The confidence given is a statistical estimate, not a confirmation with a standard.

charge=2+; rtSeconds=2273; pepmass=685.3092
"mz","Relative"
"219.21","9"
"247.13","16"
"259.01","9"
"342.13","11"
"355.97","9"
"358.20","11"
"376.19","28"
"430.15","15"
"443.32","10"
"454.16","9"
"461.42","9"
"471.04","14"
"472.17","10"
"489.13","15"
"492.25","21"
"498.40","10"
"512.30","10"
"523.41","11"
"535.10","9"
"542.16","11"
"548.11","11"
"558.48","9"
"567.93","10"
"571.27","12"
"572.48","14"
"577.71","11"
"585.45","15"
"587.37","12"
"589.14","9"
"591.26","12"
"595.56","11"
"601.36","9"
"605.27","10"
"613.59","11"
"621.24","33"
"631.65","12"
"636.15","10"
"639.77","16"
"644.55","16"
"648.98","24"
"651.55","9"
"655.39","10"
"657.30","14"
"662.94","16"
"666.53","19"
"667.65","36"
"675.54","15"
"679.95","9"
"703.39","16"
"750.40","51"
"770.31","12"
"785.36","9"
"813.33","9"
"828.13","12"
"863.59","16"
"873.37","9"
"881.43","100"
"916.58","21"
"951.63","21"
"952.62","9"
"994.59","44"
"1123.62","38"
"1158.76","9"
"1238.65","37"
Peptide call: MDELMEEFGLR (0.99)
Mods: none | Chemical formula: C58H92N14O20S2 | Monoisotopic mass: 1368.6054 Da | Intensity explained: 37% | Cleavages seen: 7 of 10 | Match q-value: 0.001 | Order not shown by the fragments: F8-R11
Peak identities:
m/z 492.25: y_4
m/z 621.24: y_5
m/z 750.40: y_6
m/z 881.43: y_7
m/z 994.59: y_8
m/z 1123.62: y_9
m/z 1238.65: y_10
m/z 247.13: b_2
m/z 376.19: b_3
m/z 358.20: b_3-H2O
m/z 219.21: a_2

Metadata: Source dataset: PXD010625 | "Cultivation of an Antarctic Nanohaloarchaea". Sample conditions: run type: fraction series; organism: Candidatus Nanohaloarchaeum antarcticus with Halorubrum lacusprofundi (enrichment co-culture); material: cells (whole cell protein extract); extract: SDS-PAGE gel slice, in-gel trypsin digest; fraction: gel slice 95-175 kDa. Proteins were cut into peptides with trypsin. Recorded on Orbitrap Fusion Lumos. Low-resolution MS/MS; allow 0.5 m/z on fragment masses.